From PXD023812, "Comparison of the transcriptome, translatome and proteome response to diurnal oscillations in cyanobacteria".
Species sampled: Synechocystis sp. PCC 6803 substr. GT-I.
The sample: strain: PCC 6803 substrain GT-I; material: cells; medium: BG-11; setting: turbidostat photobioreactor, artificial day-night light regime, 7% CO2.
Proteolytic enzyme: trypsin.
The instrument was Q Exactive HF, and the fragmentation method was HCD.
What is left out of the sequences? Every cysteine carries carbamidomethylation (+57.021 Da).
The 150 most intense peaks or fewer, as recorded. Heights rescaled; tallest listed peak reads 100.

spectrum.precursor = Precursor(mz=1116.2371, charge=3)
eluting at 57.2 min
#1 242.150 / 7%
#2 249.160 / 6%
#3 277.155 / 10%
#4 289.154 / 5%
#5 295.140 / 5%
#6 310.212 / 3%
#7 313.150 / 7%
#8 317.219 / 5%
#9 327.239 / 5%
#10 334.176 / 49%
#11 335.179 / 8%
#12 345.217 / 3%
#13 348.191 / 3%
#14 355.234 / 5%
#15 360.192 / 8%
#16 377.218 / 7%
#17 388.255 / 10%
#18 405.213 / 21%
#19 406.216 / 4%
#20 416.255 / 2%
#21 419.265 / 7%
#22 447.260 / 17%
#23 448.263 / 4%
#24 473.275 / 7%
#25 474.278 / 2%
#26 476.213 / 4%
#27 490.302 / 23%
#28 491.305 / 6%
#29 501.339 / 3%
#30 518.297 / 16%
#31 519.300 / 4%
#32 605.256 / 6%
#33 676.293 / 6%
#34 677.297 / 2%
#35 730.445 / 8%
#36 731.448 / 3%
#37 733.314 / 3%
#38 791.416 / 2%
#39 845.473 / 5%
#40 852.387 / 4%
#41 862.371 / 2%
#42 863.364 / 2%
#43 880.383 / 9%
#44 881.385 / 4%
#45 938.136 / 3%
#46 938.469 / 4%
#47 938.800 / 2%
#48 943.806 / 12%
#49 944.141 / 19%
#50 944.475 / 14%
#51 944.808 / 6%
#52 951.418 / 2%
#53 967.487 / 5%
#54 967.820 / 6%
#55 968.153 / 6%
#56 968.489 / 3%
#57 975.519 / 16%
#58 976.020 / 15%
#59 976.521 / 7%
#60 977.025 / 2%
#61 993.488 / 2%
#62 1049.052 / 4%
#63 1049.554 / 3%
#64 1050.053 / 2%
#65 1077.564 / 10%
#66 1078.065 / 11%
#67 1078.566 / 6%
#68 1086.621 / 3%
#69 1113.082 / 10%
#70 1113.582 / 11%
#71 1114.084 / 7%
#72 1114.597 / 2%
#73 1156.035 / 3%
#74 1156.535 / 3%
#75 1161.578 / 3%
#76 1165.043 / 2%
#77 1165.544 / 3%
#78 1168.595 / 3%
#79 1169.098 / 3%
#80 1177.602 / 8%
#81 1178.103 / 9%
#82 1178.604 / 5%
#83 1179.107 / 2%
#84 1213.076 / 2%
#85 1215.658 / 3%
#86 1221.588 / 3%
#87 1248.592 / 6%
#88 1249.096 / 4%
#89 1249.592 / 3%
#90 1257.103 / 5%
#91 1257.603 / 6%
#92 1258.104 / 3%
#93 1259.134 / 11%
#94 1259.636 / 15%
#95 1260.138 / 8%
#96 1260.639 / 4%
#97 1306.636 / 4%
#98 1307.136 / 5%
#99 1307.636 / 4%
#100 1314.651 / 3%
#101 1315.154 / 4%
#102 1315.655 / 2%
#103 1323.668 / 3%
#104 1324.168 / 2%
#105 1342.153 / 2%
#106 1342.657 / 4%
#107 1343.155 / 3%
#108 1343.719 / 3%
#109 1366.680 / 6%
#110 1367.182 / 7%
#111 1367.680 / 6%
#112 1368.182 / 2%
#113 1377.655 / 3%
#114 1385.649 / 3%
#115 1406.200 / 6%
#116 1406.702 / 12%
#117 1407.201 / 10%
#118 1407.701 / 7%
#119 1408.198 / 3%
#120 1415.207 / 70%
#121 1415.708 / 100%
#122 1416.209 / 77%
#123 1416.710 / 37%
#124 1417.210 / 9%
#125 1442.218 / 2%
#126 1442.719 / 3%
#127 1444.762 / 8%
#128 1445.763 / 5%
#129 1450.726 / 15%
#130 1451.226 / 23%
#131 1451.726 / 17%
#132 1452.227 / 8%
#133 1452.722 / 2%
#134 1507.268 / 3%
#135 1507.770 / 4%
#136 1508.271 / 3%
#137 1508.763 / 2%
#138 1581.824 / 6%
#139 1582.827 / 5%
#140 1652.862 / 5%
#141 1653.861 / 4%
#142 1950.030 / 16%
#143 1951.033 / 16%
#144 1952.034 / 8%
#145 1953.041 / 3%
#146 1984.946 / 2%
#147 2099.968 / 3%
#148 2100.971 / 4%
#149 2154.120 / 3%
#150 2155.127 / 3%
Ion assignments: 317.219 -> y3 | 388.255 -> y4 | 501.339 -> y5 | 730.445 -> y7 | 845.473 -> y8 | 1086.621 -> y10 | 1215.658 -> y11 | 1343.719 -> y12 | 1444.762 -> y13 | 1581.824 -> y14 | 791.416 -> y14^2 | 1652.862 -> y15 | 1950.030 -> y18 | 975.519 -> y18^2 | 1049.052 -> y19^2 | 2154.120 -> y20 | 1077.564 -> y20^2 | 1113.082 -> y21^2 | 1177.602 -> y22^2 | 1259.134 -> y23^2 | 1366.680 -> y25^2 | 1415.207 -> y26^2 | 1450.726 -> y27^2 | 1507.268 -> y28^2 | 334.176 -> b3 | 447.260 -> b4 | 518.297 -> b5 | 1168.595 -> y22-18^2 | 1314.651 -> y24-17^2 | 1406.200 -> y26-18^2 | 1406.702 -> y26-17^2 | 1442.218 -> y27-17^2 | 419.265 -> a4 | 490.302 -> a5 | 242.150 -> internal QI | 249.160 -> internal IY-28 | 277.155 -> internal IY | 295.140 -> internal PSQ-18 | 313.150 -> internal PSQ | 348.191 -> internal YLA | 355.234 -> internal IAVA | 476.213 -> internal PSQY | 605.256 -> internal PSQYE | 676.293 -> internal PSQYEA | 335.179 -> b3+i | 448.263 -> b4+i | 491.305 -> a5+i | 519.300 -> b5+i | 677.297 -> internal PSQYEA+i | 731.448 -> y7+i | 976.020 -> y18^2+i | 976.521 -> y18^2+2i | 977.025 -> y18^2+3i | 1049.554 -> y19^2+i | 1050.053 -> y19^2+2i | 1078.065 -> y20^2+i | 1078.566 -> y20^2+2i | 1113.582 -> y21^2+i | 1114.084 -> y21^2+2i | 1169.098 -> y22-18^2+i | 1178.103 -> y22^2+i | 1178.604 -> y22^2+2i | 1179.107 -> y22^2+3i | 1259.636 -> y23^2+i | 1260.138 -> y23^2+2i | 1260.639 -> y23^2+3i | 1315.154 -> y24-17^2+i | 1315.655 -> y24-17^2+2i | 1367.182 -> y25^2+i | 1367.680 -> y25^2+2i | 1368.182 -> y25^2+3i | 1407.201 -> y26-17^2+i | 1407.701 -> y26-17^2+2i | 1408.198 -> y26-17^2+3i | 1415.708 -> y26^2+i | 1416.209 -> y26^2+2i | 1416.710 -> y26^2+3i | 1442.719 -> y27-17^2+i | 1445.763 -> y13+i | 1451.226 -> y27^2+i | 1451.726 -> y27^2+2i | 1452.227 -> y27^2+3i | 1507.770 -> y28^2+i | 1508.271 -> y28^2+2i | 1508.763 -> y28^2+3i | 1582.827 -> y14+i | 1653.861 -> y15+i | 1951.033 -> y18+i | 1952.034 -> y18+2i | 1953.041 -> y18+3i | 2155.127 -> y20+i
First choice: GIYLAPSQYEAGFPSLAHTQEQIDQTIAVAK
ID confidence: near certain, 99%
Other contenders: -
Modified residues: none; Explained intensity: 77%; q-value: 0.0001; From protein: Glutamate-1-semialdehyde 2,1-aminomutase (hemL, Q55665); Taxon: Synechocystis sp.